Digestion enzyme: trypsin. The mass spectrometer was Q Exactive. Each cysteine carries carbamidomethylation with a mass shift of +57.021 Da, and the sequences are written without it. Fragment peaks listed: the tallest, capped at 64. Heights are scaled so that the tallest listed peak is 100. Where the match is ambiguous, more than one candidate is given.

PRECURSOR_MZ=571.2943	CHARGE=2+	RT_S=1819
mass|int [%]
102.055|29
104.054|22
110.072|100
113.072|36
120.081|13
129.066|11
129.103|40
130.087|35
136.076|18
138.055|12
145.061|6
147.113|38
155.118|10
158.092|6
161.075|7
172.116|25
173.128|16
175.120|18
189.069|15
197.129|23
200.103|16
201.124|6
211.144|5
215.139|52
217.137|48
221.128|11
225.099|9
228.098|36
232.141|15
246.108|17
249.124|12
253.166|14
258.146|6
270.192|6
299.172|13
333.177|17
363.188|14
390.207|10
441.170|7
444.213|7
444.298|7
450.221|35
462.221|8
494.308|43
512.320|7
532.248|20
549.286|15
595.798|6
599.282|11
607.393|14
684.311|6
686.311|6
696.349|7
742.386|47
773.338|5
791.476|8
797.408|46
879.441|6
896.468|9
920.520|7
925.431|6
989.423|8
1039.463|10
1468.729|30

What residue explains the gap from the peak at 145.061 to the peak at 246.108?
Delta = 101.047; match: threonine (T) (residue mass 101.048).

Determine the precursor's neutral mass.
(m/z − 1.00728) × 2 = 1140.574 Da.

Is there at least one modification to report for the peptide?
None to report.

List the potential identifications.
SGTVTFVSSEK (almost certain)

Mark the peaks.
y7 (797.408), y1-18 (129.103), y1 (147.113), b3-18 (228.098), y4 (450.221), y1-17 (130.087), immonium E (102.055), b3 (246.108), y5 (549.286), y3 (363.188), immonium F (120.081), y7-18^2 (390.207), y8 (896.468), y6 (696.349), y8-17 (879.441), y2-18 (258.146), b2 (145.061)
Looks chimeric with: EIIRLPSESSHEGEK (3+, m/z 570.96): y3 (333.177), y4 (462.221), b4 (512.320), y5 (599.282), y6 (686.311), y7 (773.338), y9 (989.423)